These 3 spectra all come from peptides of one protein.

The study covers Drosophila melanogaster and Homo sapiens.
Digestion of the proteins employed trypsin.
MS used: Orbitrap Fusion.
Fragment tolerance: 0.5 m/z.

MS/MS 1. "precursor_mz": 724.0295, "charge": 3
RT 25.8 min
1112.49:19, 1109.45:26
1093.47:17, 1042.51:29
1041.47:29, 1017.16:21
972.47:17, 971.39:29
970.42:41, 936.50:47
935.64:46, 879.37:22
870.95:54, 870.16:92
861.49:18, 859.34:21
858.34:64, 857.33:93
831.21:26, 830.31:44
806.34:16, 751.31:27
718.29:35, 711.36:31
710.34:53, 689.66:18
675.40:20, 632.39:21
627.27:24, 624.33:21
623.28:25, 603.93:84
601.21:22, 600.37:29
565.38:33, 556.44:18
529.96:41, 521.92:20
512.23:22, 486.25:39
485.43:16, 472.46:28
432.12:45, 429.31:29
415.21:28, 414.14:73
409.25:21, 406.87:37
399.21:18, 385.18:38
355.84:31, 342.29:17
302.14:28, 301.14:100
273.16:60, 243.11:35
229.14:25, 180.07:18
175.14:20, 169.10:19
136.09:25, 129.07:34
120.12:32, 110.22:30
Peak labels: 175.14 [y1]; 385.18 [y3]; 486.25 [y4]; 623.28 [y5]; 710.34 [y6]; 355.84 [y6²⁺]; 857.33 [y7]; 429.31 [y7²⁺]; 970.42 [y8]; 1041.47 [y9]; 1112.49 [y10]; 870.16 [y16²⁺]; 935.64 [y17²⁺]; 1017.16 [y18²⁺]; 301.14 [b2]; 432.12 [b3]; 830.31 [b7]; 472.46 [b8²⁺]; 529.96 [b9²⁺]; 565.38 [b10²⁺]; 414.14 [b3-H2O]; 273.16 [a2]; 718.29 [parent-H2O³⁺]; 120.12 [imm. F]; 136.09 [imm. Y]; 415.21 [b3-H2O 13C]; 711.36 [y6 13C]; 831.21 [b7 13C]; 858.34 [y7 13C]; 971.39 [y8 13C]
What it could be:
* HYMPATEIDAAIFSHTPIR (prob. 99%)

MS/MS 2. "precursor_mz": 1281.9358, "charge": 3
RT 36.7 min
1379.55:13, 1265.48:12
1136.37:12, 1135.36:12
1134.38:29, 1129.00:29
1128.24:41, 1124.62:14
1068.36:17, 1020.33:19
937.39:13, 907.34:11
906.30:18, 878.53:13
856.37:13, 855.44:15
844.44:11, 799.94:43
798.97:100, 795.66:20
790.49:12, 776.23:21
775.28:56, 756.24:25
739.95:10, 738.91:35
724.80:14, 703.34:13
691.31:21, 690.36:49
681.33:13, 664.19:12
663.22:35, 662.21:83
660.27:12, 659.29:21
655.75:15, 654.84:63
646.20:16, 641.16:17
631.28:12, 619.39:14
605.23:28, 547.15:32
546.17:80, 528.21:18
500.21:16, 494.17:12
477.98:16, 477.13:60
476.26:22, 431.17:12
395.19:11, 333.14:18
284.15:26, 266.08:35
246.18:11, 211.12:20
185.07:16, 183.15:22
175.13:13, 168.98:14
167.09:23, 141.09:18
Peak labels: 175.13 [y1]; 246.18 [y2]; 333.14 [y3]; 167.09 [y3²⁺]; 477.13 [y5]; 605.23 [y6]; 662.21 [y7]; 906.30 [y9]; 1020.33 [y10]; 1134.38 [y11]; 1265.48 [y12]; 798.97 [y15²⁺]; 855.44 [y16²⁺]; 1128.24 [y21²⁺]; 168.98 [b2]; 266.08 [b3]; 646.20 [b7]; 654.84 [b13²⁺]; 1379.55 [b14]; 690.36 [b14²⁺]; 738.91 [b15²⁺]; 937.39 [b19²⁺]; 1068.36 [b21²⁺]; 1124.62 [b22²⁺]; 878.53 [b18-H2O²⁺]; 141.09 [a2]; 775.28 [y8 or b8]; 477.98 [y5 13C]; 663.22 [y7 13C]; 907.34 [y9 13C]; 1135.36 [y11 13C]
What it could be:
* APPAATHESSTEEAPLPSVFDLPSFMNNMLGQGSSAR (prob. 99%)

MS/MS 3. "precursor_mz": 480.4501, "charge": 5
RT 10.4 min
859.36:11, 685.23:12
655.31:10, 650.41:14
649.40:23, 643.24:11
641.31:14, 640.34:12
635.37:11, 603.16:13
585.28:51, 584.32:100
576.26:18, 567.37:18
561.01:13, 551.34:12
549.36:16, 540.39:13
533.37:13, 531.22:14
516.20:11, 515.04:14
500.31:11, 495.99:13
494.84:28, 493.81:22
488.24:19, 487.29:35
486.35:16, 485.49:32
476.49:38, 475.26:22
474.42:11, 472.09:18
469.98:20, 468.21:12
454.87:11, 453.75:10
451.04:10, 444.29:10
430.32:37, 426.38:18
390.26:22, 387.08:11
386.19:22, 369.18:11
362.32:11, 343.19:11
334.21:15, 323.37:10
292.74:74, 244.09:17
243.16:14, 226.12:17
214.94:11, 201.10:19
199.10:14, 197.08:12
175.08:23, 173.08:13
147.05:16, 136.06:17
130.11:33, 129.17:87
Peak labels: 175.08 [y1]; 390.26 [y3]; 487.29 [y4]; 584.32 [y5]; 292.74 [y5²⁺]; 859.36 [y8]; 430.32 [y8²⁺]; 444.29 [b4]; 643.24 [b6]; 485.49 [b9²⁺]; 549.36 [b10²⁺]; 649.40 [b12²⁺]; 585.28 [y5 13C]
What it could be:
* KAEDAKPQTQAELESSTPPSKR (prob. 99%)

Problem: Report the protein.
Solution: Protein suppressor of sable (su(sable), P22293, Drosophila melanogaster).

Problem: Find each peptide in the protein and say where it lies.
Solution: KAEDAKPQTQAELESSTPPSKR (588-609), APPAATHESSTEEAPLPSVFDLPSFMNNMLGQGSSAR (676-712), HYMPATEIDAAIFSHTPIR (885-903).

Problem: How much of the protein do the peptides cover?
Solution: That is 78 of 1325 residues, so 6%.